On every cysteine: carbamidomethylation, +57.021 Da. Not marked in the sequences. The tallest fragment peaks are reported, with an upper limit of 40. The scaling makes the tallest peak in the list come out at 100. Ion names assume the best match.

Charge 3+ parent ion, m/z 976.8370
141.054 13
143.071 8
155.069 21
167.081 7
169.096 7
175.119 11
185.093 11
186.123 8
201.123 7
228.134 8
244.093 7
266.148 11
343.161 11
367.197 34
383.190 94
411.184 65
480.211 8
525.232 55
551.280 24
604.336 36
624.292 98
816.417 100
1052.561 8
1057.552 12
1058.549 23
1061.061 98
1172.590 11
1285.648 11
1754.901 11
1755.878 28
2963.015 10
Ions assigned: 175.119: y1 +R; 604.336: y6; 816.417: y8 +PD; 1057.552: y10 +QL; 1172.590: y11 +D; 1285.648: y12 +L; 1754.901: y17; 1061.061: y21^2; 411.184: b4; 525.232: b5 +N; 624.292: b6 +V; 1052.561: y21-17^2; 383.190: a4; 167.081: int. PS-18; 169.096: int. PA; 185.093: int. PS; 201.123: int. LS; 228.134: int. IN; 244.093: int. DQ; 266.148: int. PPA; 343.161: int. DIN; 367.197: int. PPAT; 551.280: int. PSPPAT
Best hit: [Gln->pyro-Glu]-QADINVPSPPATPSTALLDQLPDTGLSAR
Match probability: 0.90
Other possibilities: -
Mods: cyclisation to pyroglutamate on the N-terminus | Monoisotopic mass: 2927.4876 Da | Precursor error: +0.5 ppm | Bonds covered: 11 of 28 | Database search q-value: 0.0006

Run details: Proteins were proteolysed with trypsin. Spectra were recorded on orbitrap using HCD fragmentation.